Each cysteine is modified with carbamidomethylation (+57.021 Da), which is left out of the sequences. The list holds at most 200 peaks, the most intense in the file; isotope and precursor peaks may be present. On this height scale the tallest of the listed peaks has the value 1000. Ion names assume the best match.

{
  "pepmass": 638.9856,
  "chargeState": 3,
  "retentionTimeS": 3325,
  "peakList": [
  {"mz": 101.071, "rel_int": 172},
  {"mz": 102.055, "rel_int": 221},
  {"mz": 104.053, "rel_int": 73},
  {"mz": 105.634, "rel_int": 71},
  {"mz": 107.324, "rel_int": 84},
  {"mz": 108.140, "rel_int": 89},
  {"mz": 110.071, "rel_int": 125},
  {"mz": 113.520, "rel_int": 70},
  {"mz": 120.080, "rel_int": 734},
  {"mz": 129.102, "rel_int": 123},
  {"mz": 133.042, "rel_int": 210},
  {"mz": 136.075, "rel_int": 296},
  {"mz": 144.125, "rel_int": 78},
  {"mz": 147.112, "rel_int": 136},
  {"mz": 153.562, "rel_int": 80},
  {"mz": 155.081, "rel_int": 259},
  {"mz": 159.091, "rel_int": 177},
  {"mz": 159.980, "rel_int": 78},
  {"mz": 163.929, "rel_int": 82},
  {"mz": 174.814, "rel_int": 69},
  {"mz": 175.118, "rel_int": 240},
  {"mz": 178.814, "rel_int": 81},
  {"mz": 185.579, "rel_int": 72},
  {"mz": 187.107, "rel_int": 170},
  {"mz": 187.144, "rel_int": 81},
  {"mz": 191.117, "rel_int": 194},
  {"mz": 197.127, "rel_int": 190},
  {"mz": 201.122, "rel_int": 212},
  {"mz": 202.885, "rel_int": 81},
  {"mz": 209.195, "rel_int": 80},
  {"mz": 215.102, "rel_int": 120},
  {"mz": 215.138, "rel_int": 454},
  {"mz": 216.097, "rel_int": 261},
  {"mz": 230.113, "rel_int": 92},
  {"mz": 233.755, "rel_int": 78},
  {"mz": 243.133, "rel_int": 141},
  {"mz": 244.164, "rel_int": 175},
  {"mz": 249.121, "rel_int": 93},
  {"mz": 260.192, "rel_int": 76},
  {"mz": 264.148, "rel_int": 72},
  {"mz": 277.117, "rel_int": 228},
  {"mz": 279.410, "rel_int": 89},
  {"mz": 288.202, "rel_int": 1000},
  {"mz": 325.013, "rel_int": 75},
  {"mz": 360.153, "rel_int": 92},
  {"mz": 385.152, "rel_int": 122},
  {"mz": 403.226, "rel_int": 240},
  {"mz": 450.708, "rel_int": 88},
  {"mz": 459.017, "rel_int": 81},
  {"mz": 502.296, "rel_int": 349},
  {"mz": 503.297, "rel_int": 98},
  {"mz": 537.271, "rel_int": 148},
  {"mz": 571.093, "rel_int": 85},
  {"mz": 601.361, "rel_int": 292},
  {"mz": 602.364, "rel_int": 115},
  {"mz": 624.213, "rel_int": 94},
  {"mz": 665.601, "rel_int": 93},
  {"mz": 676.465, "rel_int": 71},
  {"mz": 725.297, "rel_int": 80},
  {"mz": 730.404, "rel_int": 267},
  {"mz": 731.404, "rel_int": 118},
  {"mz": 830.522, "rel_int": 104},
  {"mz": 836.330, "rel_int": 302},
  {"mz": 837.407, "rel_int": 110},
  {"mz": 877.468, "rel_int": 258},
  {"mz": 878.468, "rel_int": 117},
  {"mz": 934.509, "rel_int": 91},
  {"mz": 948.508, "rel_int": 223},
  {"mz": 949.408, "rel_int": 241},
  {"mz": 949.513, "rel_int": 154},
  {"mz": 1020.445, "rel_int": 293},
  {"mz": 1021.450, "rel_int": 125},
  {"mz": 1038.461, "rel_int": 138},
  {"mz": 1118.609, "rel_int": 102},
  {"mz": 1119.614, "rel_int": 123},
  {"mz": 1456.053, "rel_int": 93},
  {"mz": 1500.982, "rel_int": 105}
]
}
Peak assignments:
ion	m/z
y1	175.118
y2	288.202
y3	403.226
y4	502.296
y5	601.361
y6	730.404
y7	877.468
y8	948.508
y10	1118.609
b2	243.133
b9	1038.461
b3-H2O	385.152
b7-H2O	836.330
b8-H2O	949.408
b9-H2O	1020.445
a1	102.055
a2	215.138
VD-CO internal	187.107
VD internal	215.102
FE-CO internal	249.121
FE internal	277.117
imm. Q	101.071
imm. H	110.071
imm. F	120.080
imm. C(cam)	133.042
y4 M+1	503.297
y5 M+1	602.364
y6 M+1	731.404
y7 M+1	878.468
y8 M+1	949.513
b9-H2O M+1	1021.450
y10 M+1	1119.614
Proposed peptide: ELCQEHGIAFEVVDLR
Confidence: secure
Theoretical neutral mass: 1913.9305 Da
Error: +2.3 ppm
Matched intensity: 60%
Backbone bonds with an ion: 10 of 15
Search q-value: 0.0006
Precursor neutral mass: 1913.935 Da

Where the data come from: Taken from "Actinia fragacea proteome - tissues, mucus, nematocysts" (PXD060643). Biological source: Actinia fragacea. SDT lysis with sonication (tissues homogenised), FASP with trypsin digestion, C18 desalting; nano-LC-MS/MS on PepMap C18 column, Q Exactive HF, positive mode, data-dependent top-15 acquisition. Experimental condition: extract: SDT buffer protein extract, trypsin digest. The sample was digested using trypsin. Instrument of acquisition: Q Exactive HF.